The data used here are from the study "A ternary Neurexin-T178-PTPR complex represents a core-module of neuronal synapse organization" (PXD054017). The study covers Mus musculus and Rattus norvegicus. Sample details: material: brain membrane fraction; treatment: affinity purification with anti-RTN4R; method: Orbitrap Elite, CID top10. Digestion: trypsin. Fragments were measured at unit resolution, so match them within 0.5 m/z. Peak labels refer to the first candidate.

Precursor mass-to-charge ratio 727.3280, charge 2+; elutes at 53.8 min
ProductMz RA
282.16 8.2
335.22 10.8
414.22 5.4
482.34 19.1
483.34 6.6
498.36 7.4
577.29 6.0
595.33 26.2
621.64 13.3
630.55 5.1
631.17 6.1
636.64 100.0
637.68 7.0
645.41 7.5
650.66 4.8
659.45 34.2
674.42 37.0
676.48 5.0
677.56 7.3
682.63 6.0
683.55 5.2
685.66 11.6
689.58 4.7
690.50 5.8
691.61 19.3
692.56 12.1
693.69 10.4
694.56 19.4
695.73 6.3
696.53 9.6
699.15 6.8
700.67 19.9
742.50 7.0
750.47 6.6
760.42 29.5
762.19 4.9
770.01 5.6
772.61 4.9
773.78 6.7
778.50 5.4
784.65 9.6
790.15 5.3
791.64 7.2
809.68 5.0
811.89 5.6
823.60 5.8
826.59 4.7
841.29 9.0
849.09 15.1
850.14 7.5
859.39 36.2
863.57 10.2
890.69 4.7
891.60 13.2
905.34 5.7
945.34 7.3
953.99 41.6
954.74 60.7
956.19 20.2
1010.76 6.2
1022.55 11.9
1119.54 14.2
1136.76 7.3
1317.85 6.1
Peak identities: 335.22 -> y3 +STK; 498.36 -> y4 +Y; 645.41 -> y5 +F; 760.42 -> y6 +D; 859.39 -> y7 +V; 1022.55 -> y8 +Y; 595.33 -> b5; 1119.54 -> b9; 742.50 -> y6-H2O; 414.22 -> b4-H2O; 577.29 -> b5-H2O; 676.48 -> b6-H2O
Sequence: (fo)-STTNYVDFYSTK
Probability correct: 0.75
Observed mass: 1452.641 Da